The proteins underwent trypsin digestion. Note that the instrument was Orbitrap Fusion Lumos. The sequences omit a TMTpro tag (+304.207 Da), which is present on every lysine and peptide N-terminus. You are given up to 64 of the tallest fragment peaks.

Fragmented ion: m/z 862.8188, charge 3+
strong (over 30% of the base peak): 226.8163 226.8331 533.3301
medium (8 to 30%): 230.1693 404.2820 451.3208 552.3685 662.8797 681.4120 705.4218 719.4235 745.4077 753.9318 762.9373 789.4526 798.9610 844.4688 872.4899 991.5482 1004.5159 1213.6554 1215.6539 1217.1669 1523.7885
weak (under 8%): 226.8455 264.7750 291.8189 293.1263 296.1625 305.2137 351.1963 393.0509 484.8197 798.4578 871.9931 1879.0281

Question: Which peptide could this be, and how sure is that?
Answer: VKGGN(+0.98)AMGLSAFYETK
Est. probability: 0.95

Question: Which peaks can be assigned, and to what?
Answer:
- y1 +K, 451.3208
- y2 +T, 552.3685
- y3 +E, 681.4120
- y4 +Y, 844.4688
- y5 +F, 991.5482
- b1 +V, 404.2820
- b5++, 533.3301
- b8++ +AMG, 662.8797
- b9++ +L, 719.4235
- b10++ +S, 762.9373
- b11++ +A, 798.4578
- b12++ +F, 871.9931
- b10-H2O++, 753.9318
- b11-H2O++, 789.4526
- whole tag, 305.2137
- b11++ M+1, 798.9610
- b12++ M+1, 872.4899

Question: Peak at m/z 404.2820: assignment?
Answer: What appears at m/z 404.2820 is b1, namely the first residue (V), charge 1+.

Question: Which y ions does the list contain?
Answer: y1, y2, y3, y4 and y5.

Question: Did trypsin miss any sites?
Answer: Yes: after K2 (1 in all).

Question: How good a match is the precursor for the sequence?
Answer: The calculated m/z is 862.8188, so the error is 0.0 ppm.